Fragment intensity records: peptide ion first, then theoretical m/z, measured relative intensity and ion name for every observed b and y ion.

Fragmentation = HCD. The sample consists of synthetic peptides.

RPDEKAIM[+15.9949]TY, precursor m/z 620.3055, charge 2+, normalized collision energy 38
[182.08,47] y1;
[254.16,27] b2;
[283.13,45] y2;
[349.19,24] b6^2+;
[369.19,73] b3;
[405.73,14] b7^2+;
[430.16,9] y3;
[479.24,5] b8^2+;
[498.23,37] b4;
[529.77,4] b9^2+;
[626.33,54] b5;
[697.36,100] b6;
[810.45,70] b7;
[957.48,8] b8

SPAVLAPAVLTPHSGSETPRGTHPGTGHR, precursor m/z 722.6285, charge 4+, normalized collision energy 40
[175.12,40] y1;
[185.09,55] b2;
[256.13,100] b3;
[312.18,2] y2;
[355.20,25] b4;
[468.28,6] b5;
[527.27,3] y5;
[539.32,3] b6;
[586.81,2] y11^2+;
[590.95,10] y17^3+;
[623.30,8] y18^3+;
[624.32,18] y6;
[637.33,8] y12^2+;
[745.37,2] y14^2+;
[761.38,4] y7;
[773.88,10] y15^2+;
[817.39,26] y16^2+;
[862.43,2] y8;
[885.92,9] y17^2+;
[919.45,6] y9;
[934.45,67] y18^2+;
[984.97,20] y19^2+;
[1041.51,19] y20^2+;
[1091.05,4] y21^2+;
[1126.57,4] y22^2+;
[1175.09,10] y23^2+

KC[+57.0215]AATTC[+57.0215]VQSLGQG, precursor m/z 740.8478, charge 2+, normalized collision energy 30
[204.10,71] y2;
[261.12,95] y3;
[360.17,24] b3;
[374.20,30] y4;
[397.17,16] b7^2+;
[431.21,40] b4;
[446.70,17] b8^2+;
[461.24,28] y5;
[510.73,25] b9^2+;
[532.25,48] b5;
[554.25,77] b10^2+;
[589.29,22] y6;
[633.30,48] b6;
[793.33,75] b7;
[892.40,94] b8;
[1020.46,100] b9;
[1107.49,75] b10;
[1220.58,66] b11;
[1277.60,26] b12

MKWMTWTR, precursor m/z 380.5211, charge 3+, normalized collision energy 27
[138.59,1] y2^2+;
[175.12,20] y1;
[223.61,4] b3^2+;
[231.63,4] y3^2+;
[260.14,14] b2;
[276.17,71] y2;
[282.15,4] y4^2+;
[289.13,1] b4^2+;
[446.22,13] b3;
[462.25,100] y3;
[504.76,24] y7^2+;
[563.29,55] y4;
[577.26,6] b4;
[678.31,3] b5;
[694.33,21] y5;
[864.39,1] b6;
[880.41,18] y6

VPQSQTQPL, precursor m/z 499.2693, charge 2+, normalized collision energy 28
[132.10,10] y1;
[197.13,1] b2;
[229.15,100] y2;
[325.19,3] b3;
[412.22,3] b4;
[540.28,8] b5;
[641.33,8] b6;
[769.38,29] b7;
[866.44,4] b8